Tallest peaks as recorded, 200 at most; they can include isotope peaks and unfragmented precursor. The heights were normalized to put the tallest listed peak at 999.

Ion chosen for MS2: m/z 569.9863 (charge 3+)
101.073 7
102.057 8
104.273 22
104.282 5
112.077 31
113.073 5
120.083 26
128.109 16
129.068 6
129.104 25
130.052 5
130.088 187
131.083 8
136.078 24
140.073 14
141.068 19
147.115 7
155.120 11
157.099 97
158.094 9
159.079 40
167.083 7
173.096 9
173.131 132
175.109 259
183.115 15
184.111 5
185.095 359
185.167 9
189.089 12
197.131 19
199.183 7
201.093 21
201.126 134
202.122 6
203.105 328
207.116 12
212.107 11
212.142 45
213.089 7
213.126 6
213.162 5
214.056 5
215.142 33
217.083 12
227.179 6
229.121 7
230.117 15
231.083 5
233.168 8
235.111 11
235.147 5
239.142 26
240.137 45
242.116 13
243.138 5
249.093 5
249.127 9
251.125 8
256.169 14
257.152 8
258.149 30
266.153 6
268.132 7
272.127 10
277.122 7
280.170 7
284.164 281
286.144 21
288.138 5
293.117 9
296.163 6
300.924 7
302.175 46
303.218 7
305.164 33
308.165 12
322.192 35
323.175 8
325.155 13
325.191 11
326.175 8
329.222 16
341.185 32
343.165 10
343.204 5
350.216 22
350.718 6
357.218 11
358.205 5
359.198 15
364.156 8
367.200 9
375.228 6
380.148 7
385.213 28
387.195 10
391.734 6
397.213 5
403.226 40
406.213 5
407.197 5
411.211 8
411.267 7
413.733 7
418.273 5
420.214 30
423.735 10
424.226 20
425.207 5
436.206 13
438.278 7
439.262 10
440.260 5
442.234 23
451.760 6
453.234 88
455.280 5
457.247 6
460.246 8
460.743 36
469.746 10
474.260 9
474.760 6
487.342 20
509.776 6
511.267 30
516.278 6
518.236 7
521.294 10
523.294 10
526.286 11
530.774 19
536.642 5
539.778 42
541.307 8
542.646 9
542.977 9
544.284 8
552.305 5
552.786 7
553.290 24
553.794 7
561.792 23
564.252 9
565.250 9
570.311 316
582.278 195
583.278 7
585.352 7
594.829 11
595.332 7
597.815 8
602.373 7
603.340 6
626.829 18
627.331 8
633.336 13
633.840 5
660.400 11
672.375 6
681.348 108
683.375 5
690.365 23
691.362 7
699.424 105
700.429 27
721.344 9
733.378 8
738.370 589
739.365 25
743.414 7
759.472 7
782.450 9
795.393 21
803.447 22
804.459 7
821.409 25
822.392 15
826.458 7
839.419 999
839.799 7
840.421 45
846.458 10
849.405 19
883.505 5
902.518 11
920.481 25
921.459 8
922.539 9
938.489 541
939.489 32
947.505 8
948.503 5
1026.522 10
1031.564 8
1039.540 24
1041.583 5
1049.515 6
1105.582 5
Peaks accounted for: y2 +KR at 303.218; y4 +AI at 487.342; y5 +D at 602.373; y6 +P at 699.424; y6^2 at 350.216; y7 +M[Oxidation] at 846.458; y7^2 at 423.735; y8 +T at 947.505; y8^2 at 474.260; y9^2 +A at 509.776; y10 +S at 1105.582; y10^2 at 553.290; y11^2 +F at 626.829; y12^2 +L at 683.375; b2 +QT at 230.117; b3 +L at 343.204; y1-NH3 at 158.094; y7-CH4SO^2 at 391.734; y10-CH4SO at 1041.583; y10-CH4SO^2 at 521.294; y10-H2O^2 at 544.284; y11-CH4SO^2 at 594.829; b2-H2O at 212.107; b2-NH3 at 213.089; b3-H2O at 325.191; b3-NH3 at 326.175; b4-H2O at 438.278; b4-NH3 at 439.262; b5-H2O at 585.352; b6-H2O at 672.375; b7-H2O at 743.414; a1 at 101.073; a2 at 202.122; F immonium at 120.083; y6^2 isotope at 350.718; y8^2 isotope at 474.760; y10^2 isotope at 553.794; y11-CH4SO^2 isotope at 595.332; y11^2 isotope at 627.331; y6 isotope at 700.429; y8 isotope at 948.503
Assignment: QTLLFSATM[Oxidation]PDAIKR
Probability: 90%
Explained intensity: 7%
Measured neutral mass: 1706.937 Da
Residues the ladder does not order: Q1-T2, A12-I13, K14-R15
Likely also present: SEYVLEITGK (2+, m/z 569.81): y1 at 147.115; b2 at 217.083; b3 at 380.148; y4 at 418.273; y6 at 660.400; y7 at 759.472; y8 at 922.539

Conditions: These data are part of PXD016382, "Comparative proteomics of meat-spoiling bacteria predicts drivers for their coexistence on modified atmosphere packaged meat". Sample conditions: material: bacterial cells; medium: meat simulation medium; time: exponential growth phase. Enzyme used for proteolysis: trypsin. Acquired on Q Exactive HF-X with HCD.